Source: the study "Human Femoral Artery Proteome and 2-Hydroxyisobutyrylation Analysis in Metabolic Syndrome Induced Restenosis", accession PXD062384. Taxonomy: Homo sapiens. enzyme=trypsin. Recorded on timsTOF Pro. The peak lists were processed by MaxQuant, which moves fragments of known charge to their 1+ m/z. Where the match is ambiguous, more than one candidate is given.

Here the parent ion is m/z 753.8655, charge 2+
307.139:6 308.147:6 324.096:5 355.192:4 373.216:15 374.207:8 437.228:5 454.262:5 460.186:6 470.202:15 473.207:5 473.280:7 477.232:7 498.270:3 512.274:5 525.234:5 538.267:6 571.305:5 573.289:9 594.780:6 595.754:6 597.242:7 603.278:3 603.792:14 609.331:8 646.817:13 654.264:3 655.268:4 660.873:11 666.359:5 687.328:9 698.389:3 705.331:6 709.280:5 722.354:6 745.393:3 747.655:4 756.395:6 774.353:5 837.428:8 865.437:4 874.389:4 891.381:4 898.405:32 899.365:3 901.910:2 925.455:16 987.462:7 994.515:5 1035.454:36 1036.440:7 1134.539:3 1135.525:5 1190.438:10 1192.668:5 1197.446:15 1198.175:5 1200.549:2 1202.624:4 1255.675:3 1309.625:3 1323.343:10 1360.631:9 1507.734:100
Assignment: TTVAVHGEEIYC[Carbamidomethyl]K
How sure: secure
Mods: carbamidomethylation on C12
Elemental formula: C65H103N17O22S
Mass error: -1.3 ppm
Backbone bonds with an ion: 8 of 12
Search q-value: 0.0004
Protein: Cysteine and glycine-rich protein 1 (CSRP1, P21291)
Protein positions: 47-59
Neutral mass: 1505.716 Da
Specificity: one end was not made by the enzyme
Residues the ladder does not order: T1-V3, E8-I10
Annotated peaks: y2 = 307.139 | b4-H2O = 355.192 | b5-H2O = 454.262 | y3 = 470.202 | y10-NH3²⁺ = 594.780 | y10²⁺ = 603.278 | b6 = 609.331 | b7 = 666.359 | y7 = 898.405 | y8 = 1035.454 | y9 = 1134.539 | b12 = 1360.631